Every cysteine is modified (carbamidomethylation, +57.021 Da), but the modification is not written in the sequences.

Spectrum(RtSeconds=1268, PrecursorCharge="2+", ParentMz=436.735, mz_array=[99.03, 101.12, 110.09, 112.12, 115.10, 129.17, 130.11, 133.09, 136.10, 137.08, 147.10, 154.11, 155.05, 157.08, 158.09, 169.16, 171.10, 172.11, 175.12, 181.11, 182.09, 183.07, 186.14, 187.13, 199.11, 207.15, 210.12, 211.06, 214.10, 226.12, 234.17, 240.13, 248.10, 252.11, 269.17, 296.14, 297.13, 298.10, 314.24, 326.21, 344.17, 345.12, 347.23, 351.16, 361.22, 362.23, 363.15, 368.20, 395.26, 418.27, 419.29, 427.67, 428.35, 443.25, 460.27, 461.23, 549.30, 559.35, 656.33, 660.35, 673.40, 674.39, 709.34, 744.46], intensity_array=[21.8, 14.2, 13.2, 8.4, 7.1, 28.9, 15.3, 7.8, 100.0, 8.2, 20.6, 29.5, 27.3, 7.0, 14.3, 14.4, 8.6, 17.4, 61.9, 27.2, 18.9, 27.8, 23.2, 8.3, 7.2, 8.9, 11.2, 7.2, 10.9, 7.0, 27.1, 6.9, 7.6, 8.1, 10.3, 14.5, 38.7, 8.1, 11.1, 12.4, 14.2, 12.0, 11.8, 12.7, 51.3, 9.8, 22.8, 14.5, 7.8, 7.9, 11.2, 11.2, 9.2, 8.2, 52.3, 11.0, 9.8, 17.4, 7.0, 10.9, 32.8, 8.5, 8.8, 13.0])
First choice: QANVVGER (0.99)
Modified residues: none
Theoretical neutral mass: 871.4512 Da
Intensity explained: 41%
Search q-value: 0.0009
Protein match: Large ribosomal subunit protein uL15/eL18 domain-containing protein (Tb05.6E7.1030, Q57U68)
Position in protein: 202-209
Organism: Trypanosoma brucei
Order taken from the database: G6-E7
Fragment assignments:
- 175.12: y_1
- 361.22: y_3
- 460.27: y_4
- 559.35: y_5
- 673.40: y_6
- 744.46: y_7
- 314.24: b_3
- 157.08: y_1-H2O
- 158.09: y_1-NH3
- 344.17: y_3-NH3
- 443.25: y_4-NH3
- 656.33: y_6-NH3
- 183.07: b_2-NH3
- 296.14: b_3-H2O
- 297.13: b_3-NH3
- 395.26: b_4-H2O
- 101.12: a_1
- 172.11: a_2
- 427.67: precursor-H2O++
- 362.23: y_3 iso1
- 461.23: y_4 iso1
- 674.39: y_6 iso1

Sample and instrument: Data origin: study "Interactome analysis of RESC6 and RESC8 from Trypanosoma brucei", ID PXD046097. The sample derives from Trypanosoma brucei. Biotin labelling (100 µM, 20 min), mitochondrial isolation, streptavidin bead pulldown, SDS-aided on-bead precipitation and trypsin digestion; nano-LC on a 65 cm CSH C18 column, Orbitrap Fusion Lumos, DDA with HCD and ion trap MS2. The sample: strain: procyclic form 29-13; material: mitochondrial extract; extract: streptavidin pulldown of biotinylated proteins; genotype: RESC8-TurboID, RESC14 RNAi. Protease used: trypsin. The measurements used Orbitrap Fusion Lumos as the mass spectrometer and HCD for fragmentation. The fragment scans are low resolution (about ±0.5 m/z).